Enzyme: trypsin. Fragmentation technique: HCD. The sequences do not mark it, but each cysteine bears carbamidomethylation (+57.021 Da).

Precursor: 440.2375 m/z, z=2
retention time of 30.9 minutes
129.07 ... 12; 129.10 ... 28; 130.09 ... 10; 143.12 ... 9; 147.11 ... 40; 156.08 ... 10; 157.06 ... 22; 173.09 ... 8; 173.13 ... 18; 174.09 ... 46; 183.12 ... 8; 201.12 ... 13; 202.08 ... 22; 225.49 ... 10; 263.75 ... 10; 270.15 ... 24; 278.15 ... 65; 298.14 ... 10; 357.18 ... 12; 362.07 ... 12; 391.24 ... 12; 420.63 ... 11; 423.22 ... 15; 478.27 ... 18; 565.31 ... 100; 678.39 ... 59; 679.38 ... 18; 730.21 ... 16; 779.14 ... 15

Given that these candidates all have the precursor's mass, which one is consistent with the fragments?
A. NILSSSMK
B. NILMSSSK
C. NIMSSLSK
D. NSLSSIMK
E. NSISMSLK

Answer: D, NSLSSIMK.

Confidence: very high, 99%
Assignments: y(1)-H2O+ = 129.10, y(1)-NH3+ = 130.09, y(1)+ = 147.11, int SL-CO = 173.13, a(2)+ = 174.09, int SL-H2O = 183.12, int SL = 201.12, b(2)+ = 202.08, y(2)+ = 278.15, b(3)-NH3+ = 298.14, y(3)+ = 391.24, y(4)+ = 478.27, y(5)+ = 565.31, y(6)+ = 678.39